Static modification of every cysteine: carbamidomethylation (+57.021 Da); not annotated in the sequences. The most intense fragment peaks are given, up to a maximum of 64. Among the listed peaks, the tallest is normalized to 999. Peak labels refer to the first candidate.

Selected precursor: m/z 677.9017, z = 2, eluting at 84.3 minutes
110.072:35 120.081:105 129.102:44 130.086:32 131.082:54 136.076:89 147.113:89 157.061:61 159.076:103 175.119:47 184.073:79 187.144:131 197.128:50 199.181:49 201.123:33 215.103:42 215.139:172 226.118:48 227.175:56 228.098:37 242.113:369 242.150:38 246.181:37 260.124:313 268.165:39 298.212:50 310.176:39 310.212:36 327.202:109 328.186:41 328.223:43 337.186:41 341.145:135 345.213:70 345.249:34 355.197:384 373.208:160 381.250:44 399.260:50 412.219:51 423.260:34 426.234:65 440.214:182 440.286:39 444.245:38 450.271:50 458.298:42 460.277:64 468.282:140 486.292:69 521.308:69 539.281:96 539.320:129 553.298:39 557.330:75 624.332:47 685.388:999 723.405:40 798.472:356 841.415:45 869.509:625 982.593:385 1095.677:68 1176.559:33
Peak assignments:
147.113 → y(1) +K
246.181 → y(2) +V
345.249 → y(3) +V
460.277 → y(4) +D
685.388 → y(6) +PQ
798.472 → y(7) +L
869.509 → y(8) +A
982.593 → y(9) +L
1095.677 → y(10) +L
159.076 → b(2) +SA
260.124 → b(3) +T
373.208 → b(4) +L
486.292 → b(5) +L
557.330 → b(6) +A
129.102 → y(1)-H2O
130.086 → y(1)-NH3
328.223 → y(3)-NH3
242.113 → b(3)-H2O
355.197 → b(4)-H2O
468.282 → b(5)-H2O
539.320 → b(6)-H2O
131.082 → a(2)
345.213 → a(4)
458.298 → a(5)
187.144 → internal TL-CO
197.128 → internal TL-H2O
199.181 → internal LL-CO
215.103 → internal DV
215.139 → internal TL
226.118 → internal PQ
227.175 → internal LL
298.212 → internal LLA
341.145 → internal PQD
399.260 → internal ATLL
440.214 → internal PQDV
539.281 → internal PQDVV
Call: SATLLALPQDVVK [firm]
Modifications: none
Error: +1.5 ppm
Intensity explained: 80%
Bond coverage: 10 of 12
Residues the ladder does not order: S1-A2, P8-Q9

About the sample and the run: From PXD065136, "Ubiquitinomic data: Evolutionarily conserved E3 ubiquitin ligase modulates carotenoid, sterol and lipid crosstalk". Biological source: Phaffia rhodozyma. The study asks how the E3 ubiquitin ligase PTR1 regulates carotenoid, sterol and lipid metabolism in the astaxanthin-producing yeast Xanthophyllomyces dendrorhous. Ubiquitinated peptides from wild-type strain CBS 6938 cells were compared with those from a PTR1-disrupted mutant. Recorded for this sample: strain: CBS 6938; genotype: wild type; material: cells; time: 12 h culture; extract: K-ε-GG ubiquitin remnant peptide enrichment. Digestion enzyme: trypsin. Which instrument and fragmentation? Q Exactive HF-X and HCD.